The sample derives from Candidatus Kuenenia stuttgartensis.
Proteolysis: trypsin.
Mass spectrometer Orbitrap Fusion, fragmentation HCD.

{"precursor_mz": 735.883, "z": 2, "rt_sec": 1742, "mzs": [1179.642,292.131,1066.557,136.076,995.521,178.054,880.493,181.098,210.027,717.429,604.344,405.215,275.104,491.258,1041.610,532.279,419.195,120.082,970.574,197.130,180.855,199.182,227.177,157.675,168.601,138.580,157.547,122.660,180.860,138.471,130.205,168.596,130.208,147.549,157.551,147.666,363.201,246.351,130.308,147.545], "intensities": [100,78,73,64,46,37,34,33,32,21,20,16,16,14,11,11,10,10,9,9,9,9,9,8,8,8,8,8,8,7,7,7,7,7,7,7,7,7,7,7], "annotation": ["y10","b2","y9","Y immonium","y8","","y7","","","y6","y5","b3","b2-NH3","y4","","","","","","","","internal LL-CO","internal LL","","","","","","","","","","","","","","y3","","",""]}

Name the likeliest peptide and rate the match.
YQLADYLLQTSR
Probability: 99%
Alternative assignments: -

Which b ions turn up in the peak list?
b2 and b3.

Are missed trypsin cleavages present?
The peptide contains none.

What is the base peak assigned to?
That peak, m/z 1179.642, is y10: the last 10 residues (LADYLLQTSR), charge 1+.

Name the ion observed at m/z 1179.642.
Identity of m/z 1179.642: y10 - the last 10 residues (LADYLLQTSR), charge 1+.